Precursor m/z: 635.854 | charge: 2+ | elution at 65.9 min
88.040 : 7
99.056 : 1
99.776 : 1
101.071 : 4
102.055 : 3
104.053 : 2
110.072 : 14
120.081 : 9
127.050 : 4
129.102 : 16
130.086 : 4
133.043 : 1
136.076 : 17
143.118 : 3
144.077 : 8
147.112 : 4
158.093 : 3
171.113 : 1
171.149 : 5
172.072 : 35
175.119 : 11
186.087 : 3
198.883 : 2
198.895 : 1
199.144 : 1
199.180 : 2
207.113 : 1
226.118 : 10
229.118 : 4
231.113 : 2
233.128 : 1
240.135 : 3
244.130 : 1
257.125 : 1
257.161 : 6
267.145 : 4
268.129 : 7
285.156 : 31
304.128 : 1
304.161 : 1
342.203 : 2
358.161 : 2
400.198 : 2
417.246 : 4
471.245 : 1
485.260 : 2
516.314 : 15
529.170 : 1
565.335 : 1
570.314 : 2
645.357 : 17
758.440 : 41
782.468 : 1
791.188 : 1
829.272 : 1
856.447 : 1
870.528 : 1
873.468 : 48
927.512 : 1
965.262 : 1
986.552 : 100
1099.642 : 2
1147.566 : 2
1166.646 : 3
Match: NGILDLEVLER
Match confidence: 0.99
Mods: none
Elemental formula: C55H95N15O19
Intensity explained: 73%
Backbone bonds with an ion: 9 of 10
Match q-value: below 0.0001
Organism: Schistosoma mansoni
Fragment assignments:
88.040 → imm D
102.055 → imm E
143.118 → GI-28 internal
144.077 → a2
158.093 → y1-17
171.113 → GI internal
172.072 → b2
175.119 → y1
229.118 → LD internal
257.161 → a3
267.145 → b3-18
268.129 → b3-17
285.156 → b3
304.161 → y2
342.203 → ILD internal
358.161 → DLE internal
417.246 → y3
471.245 → LDLE internal
516.314 → y4
570.314 → y10-17^2
645.357 → y5
758.440 → y6
856.447 → y7-17
873.468 → y7
986.552 → y8
1099.642 → y9

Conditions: The sample was prepared from Schistosoma mansoni. Conditions of this sample: material: esophageal fragment; time: adult, 45 days after mouse infection. Digested with trypsin.